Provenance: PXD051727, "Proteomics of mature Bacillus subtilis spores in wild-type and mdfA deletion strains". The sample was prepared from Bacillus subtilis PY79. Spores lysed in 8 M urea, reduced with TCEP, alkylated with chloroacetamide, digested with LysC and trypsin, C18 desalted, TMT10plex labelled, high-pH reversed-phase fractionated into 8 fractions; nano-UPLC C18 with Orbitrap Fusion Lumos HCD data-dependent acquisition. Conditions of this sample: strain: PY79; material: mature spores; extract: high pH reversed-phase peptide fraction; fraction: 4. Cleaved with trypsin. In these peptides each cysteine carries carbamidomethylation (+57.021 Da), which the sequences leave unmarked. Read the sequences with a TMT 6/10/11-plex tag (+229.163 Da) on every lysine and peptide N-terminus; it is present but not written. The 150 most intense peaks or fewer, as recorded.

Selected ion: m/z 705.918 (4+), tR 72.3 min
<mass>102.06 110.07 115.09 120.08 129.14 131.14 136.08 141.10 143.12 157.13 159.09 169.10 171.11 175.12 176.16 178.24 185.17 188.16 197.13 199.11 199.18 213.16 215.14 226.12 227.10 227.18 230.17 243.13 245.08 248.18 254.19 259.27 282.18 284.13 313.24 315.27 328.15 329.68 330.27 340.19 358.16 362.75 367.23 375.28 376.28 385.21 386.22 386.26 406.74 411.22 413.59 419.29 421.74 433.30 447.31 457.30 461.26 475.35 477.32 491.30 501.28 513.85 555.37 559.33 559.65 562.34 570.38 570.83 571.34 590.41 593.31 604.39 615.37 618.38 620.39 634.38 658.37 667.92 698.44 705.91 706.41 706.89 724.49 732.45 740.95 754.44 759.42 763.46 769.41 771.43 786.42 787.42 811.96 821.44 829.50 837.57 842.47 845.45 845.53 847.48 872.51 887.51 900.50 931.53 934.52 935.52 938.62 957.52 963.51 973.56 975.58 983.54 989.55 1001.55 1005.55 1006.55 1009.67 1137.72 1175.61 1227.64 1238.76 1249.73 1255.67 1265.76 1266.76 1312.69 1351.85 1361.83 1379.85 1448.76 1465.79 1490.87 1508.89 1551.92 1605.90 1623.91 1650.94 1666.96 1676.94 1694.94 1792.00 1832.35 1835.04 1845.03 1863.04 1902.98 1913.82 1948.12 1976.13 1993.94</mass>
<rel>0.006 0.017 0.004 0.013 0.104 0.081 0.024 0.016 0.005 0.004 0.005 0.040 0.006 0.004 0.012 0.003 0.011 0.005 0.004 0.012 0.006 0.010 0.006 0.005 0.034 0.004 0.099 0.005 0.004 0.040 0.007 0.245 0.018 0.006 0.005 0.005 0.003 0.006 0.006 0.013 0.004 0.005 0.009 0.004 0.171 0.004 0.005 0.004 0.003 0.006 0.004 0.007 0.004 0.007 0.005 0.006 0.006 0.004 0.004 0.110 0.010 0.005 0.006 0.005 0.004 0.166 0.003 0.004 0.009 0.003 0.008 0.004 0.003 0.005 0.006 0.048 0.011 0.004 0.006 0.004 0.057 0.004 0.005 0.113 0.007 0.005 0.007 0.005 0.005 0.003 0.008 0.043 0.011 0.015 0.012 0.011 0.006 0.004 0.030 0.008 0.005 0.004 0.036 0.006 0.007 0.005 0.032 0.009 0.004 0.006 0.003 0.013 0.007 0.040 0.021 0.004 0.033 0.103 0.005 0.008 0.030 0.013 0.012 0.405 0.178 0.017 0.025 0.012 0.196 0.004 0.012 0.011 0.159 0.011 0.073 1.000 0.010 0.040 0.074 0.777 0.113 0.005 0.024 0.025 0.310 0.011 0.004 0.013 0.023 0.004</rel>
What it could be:
  HKLTAQEIEDAPAIIVAADK [near certain, 99%]
Modifications: only the fixed ones | Bonds covered: 17 of 19 | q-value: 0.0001 | Observed mass: 2819.643 Da | Order taken from the database: E7-I8, V16-A17
Matched peaks: 1623.91 is b10 | 1694.94 is b11 | 1863.04 is b13 | 1379.85 is b8 | 376.28 is y1 | 562.34 is y3 | 1508.89 is b9 | 1792.00 is b12 | 732.45 is y5 | 491.30 is y2 | 129.14 is reporter ion | 1137.72 is b6 | 230.17 is whole tag | 131.14 is reporter ion | 1676.94 is b11-H2O | 1605.90 is b10-H2O | 169.10 is internal AP | 1666.96 is a11 | 1009.67 is b5 | 938.62 is b4 | 845.53 is y6 | 1351.85 is a8 | 1845.03 is b13-H2O | 1835.04 is a13 | 1976.13 is b14 | 282.18 is internal PAI | 110.07 is H immonium | 141.10 is internal AP-CO | 983.54 is y17-H2O 2+ | 1249.73 is b7-NH3 | 1948.12 is a14 | 1361.83 is b8-H2O | 185.17 is internal IV-CO | 1490.87 is b9-H2O | 837.57 is b3 | 213.16 is internal IV | 367.23 is b1 | 419.29 is b3 2+ | 215.14 is internal LT | 171.11 is internal VA | 284.13 is internal DAP | 102.06 is E immonium | 842.47 is y14 2+ | 199.18 is internal II-CO | 143.12 is internal VA-CO | 362.75 is b2 2+ | 243.13 is internal EI | 724.49 is b2 | 227.18 is internal II | 705.91 is precursor 4+ | 887.51 is b12-H2O 2+ | 197.13 is internal LT-H2O | 245.08 is internal ED | 358.16 is internal IED | 615.37 is y4-H2O